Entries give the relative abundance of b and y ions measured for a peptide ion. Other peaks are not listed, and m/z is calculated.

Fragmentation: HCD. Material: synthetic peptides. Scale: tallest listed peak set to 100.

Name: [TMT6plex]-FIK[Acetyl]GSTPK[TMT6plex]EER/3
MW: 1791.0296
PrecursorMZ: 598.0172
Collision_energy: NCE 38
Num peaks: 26
175.119 79 y1
304.162 100 y2
330.718 10 b3^2
359.228 8 b4^2
377.239 51 b1
402.744 4 b5^2
433.204 4 y3
444.261 22 y5^2
490.323 33 b2
494.785 6 y6^2
538.301 5 y7^2
566.812 19 y8^2
651.864 38 y9^2
660.428 30 b3
680.424 14 b8^2
708.406 43 y10^2
717.450 26 b4
744.945 57 b9^2
804.482 18 b5
809.466 45 b10^2
887.515 18 y5
905.529 14 b6
1075.594 4 y7
1132.616 19 y8
1302.721 10 y9
1415.806 3 y10

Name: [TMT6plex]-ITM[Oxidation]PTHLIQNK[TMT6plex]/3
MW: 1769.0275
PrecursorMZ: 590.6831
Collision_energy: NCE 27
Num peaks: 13
376.276 1 y1
463.752 8 b6^2
490.319 4 y2
491.306 2 y6^2
520.294 10 b7^2
576.836 7 b8^2
590.356 33 y8^2
591.337 100 b3
618.377 9 y3
640.865 2 b9^2
731.461 6 y4
789.438 1 b5
844.545 2 y5

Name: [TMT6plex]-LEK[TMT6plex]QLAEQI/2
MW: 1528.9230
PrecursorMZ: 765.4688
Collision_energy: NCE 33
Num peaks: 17
260.160 5 y2
343.254 10 b1
389.203 1 y3
472.297 9 b2
479.310 19 b4^2
535.852 44 b5^2
571.371 47 b6^2
635.892 91 b7^2
699.922 100 b8^2
701.383 1 y6
829.555 4 b3
957.613 5 b4
1058.641 5 y7
1070.697 6 b5
1141.734 8 b6
1187.683 6 y8
1270.777 9 b7

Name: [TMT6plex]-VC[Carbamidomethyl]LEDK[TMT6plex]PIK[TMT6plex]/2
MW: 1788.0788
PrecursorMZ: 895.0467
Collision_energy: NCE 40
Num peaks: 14
329.239 50 b1
376.276 74 y1
472.339 52 y4^2
489.269 42 b2
489.360 9 y2
586.413 87 y3
602.353 28 b3
730.931 12 y8^2
731.396 22 b4
846.423 100 b5
943.670 69 y4
1058.697 13 y5
1203.681 31 b6
1460.855 8 y8

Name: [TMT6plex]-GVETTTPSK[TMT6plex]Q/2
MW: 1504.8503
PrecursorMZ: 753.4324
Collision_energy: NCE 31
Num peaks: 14
287.192 19 b1
386.260 35 b2
504.334 9 y2
515.303 45 b3
616.350 21 b4
680.398 86 b9^2
688.419 100 y4
717.398 33 b5
789.467 27 y5
818.446 49 b6
890.514 18 y6
991.562 33 y7
1120.605 23 y8
1219.673 8 y9